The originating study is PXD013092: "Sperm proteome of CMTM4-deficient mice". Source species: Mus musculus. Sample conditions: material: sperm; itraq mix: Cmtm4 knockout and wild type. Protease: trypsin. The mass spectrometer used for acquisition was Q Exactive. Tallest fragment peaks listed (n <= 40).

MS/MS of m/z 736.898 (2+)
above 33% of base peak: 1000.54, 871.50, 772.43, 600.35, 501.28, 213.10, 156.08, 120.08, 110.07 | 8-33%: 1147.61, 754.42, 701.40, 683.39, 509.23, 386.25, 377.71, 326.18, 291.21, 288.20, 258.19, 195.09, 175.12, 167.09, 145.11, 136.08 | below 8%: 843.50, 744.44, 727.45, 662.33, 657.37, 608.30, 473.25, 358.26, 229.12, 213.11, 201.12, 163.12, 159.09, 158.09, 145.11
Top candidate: (itraq4)-LGADVTAVEFLGH
Conf.: 99%
Alternatives: nothing close
Modified residues: an iTRAQ 4-plex tag on the N-terminus; Molecular formula: C64[13C]3H105N16[15N]O20; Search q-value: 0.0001; Source protein: Dihydrolipoyl dehydrogenase, mitochondrial (Dld, O08749); Precursor neutral mass: 1471.781 Da; Peptide ends: one end was not made by the enzyme; Order not fixed by the main ion series: G2-A3
Peak labels: 110.07 is imm(H) | 120.08 is imm(F) | 145.11 is cleaved tag | 156.08 is y1 | 195.09 is y2-H2O | 201.12 is int VT | 213.10 is y2 | 229.12 is int VE | 258.19 is b1 | 326.18 is y3 | 358.26 is a3 | 386.25 is b3 | 473.25 is y4 | 501.28 is b4 | 600.35 is b5 | 608.30 is y12 2+ | 683.39 is b6-H2O | 701.40 is b6 | 744.44 is a7 | 754.42 is b7-H2O | 772.43 is b7 | 843.50 is a8 | 871.50 is b8 | 1000.54 is b9 | 1147.61 is b10